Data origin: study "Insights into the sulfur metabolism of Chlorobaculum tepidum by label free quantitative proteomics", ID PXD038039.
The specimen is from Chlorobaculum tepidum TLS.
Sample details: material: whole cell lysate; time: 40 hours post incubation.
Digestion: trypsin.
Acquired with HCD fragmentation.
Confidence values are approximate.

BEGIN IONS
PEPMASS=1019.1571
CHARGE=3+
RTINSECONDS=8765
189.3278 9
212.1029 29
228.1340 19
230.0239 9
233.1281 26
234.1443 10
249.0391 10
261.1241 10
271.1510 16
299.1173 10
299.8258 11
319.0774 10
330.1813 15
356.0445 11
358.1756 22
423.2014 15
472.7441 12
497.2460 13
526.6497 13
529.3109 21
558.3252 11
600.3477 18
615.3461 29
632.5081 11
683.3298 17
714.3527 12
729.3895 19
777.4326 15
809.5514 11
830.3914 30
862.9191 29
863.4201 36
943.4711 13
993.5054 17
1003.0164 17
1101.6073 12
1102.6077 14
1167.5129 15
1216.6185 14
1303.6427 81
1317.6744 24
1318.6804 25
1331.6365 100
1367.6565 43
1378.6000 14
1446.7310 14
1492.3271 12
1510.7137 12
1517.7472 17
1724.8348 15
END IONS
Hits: {"NRPEWFLSTAEPPYPNYTYNGPNLSK": "90%"}
PTMs: none
Calculated monoisotopic mass: 3054.4512 Da
Intensity explained: 51%
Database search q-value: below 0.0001
Protein match: Alpha-amylase family protein (CT0304, Q8KFM2)
Taxon: Chlorobaculum tepidum
Interpreted peaks: y2 = 234.14 | y5 = 558.33 | y6 = 615.35 | y7 = 729.39 | y9 = 993.51 | y12 = 1367.66 | y15 = 1724.83 | y15 2+ = 862.92 | b2 = 271.15 | b4 = 497.25 | b5 = 683.33 | b6 = 830.39 | b7 = 943.47 | b11 = 1331.64 | a11 = 1303.64 | int(PPY) = 358.18 | y15 2+ 13C = 863.42